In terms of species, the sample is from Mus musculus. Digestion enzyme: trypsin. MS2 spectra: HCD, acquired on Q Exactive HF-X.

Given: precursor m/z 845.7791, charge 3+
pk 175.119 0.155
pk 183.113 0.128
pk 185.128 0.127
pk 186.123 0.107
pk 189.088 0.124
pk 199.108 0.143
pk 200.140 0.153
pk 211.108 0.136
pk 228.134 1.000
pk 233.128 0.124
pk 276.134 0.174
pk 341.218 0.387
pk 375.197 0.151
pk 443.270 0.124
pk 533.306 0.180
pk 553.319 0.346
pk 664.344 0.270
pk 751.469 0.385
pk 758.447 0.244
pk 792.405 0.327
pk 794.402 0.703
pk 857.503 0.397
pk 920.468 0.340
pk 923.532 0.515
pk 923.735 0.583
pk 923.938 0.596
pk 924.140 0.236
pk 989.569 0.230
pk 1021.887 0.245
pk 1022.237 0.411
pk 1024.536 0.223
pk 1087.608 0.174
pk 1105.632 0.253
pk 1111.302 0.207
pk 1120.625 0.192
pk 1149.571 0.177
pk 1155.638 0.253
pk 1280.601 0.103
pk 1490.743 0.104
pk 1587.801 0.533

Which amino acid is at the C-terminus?
That is arginine (R).

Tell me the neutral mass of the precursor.
The m/z less the proton mass (1.00728), all multiplied by 3, is 2534.315 Da.

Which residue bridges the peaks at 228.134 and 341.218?
The two peaks differ by 113.084; this matches leucine or isoleucine (L/I), residue mass 113.084.

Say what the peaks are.
y1 (175.12) | int. AL (185.13) | int. GK (186.12) | a2 (200.14) | b2-NH3 (211.11) | b2 (228.13) | int. FQ (276.13) | b3 (341.22) | y5 (533.31) | y6 (664.34) | y7 (792.41) | y14++ (794.40) | y8 (920.47) | y18++ (1024.54) | y10 (1149.57) | y11 (1280.60) | y13 (1490.74) | y14 (1587.80)

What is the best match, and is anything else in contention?
LNLFFQGKPPLMTQQQMSALSR (0.99)

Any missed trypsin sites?
Missed sites: 0.

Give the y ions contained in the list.
y1, y5, y6, y7, y8, y10, y11, y13, y14 and y18.

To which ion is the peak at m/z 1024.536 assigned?
m/z 1024.536: y18++, the last 18 residues (FQGKPPLMTQQQMSALSR), charge 2+.